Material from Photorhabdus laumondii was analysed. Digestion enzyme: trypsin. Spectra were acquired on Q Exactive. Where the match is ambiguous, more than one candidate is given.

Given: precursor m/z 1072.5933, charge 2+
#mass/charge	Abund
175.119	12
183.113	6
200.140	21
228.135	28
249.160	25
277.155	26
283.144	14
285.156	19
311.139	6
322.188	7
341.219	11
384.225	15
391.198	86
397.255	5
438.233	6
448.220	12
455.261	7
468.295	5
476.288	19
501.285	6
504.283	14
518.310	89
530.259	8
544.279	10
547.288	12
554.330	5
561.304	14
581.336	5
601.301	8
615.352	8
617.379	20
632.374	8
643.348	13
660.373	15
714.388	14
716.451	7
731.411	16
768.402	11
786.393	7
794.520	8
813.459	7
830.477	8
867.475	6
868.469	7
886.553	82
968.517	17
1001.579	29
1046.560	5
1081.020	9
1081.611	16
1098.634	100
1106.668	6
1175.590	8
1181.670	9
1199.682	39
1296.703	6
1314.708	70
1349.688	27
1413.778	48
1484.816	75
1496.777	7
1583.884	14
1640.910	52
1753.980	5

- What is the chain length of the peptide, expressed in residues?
  Residues: 20.

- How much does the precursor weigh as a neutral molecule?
  In daltons, 2143.172, from (m/z − 1.00728) × 2.

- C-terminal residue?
  It is arginine (R).

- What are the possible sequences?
  YINIGVAVDTPN(deam)GLVVPVFR (0.98)

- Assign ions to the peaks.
  175.119 y1 | 200.140 internal-IN-CO | 228.135 internal-IN | 249.160 a2 | 277.155 b2 | 285.156 internal-NIG | 322.188 y2 | 341.219 internal-INI | 384.225 internal-NIGV | 391.198 b3 | 476.288 a4 | 501.285 y4-NH3 | 504.283 b4 | 518.310 y4 | 544.279 b5-NH3 | 561.304 b5 | 581.336 internal-PN(deam)GLVV | 617.379 y5 | 632.374 a6 | 643.348 b6-NH3 | 660.373 b6 | 714.388 b7-NH3 | 716.451 y6 | 731.411 b7 | 813.459 b8-NH3 | 830.477 b8 | 886.553 y8 | 1001.579 y9 | 1046.560 b10 | 1081.611 y10-NH3 | 1098.634 y10 | 1181.670 y11-H2O | 1199.682 y11 | 1296.703 y12-H2O | 1314.708 y12 | 1413.778 y13 | 1484.816 y14 | 1583.884 y15 | 1640.910 y16 | 1753.980 y17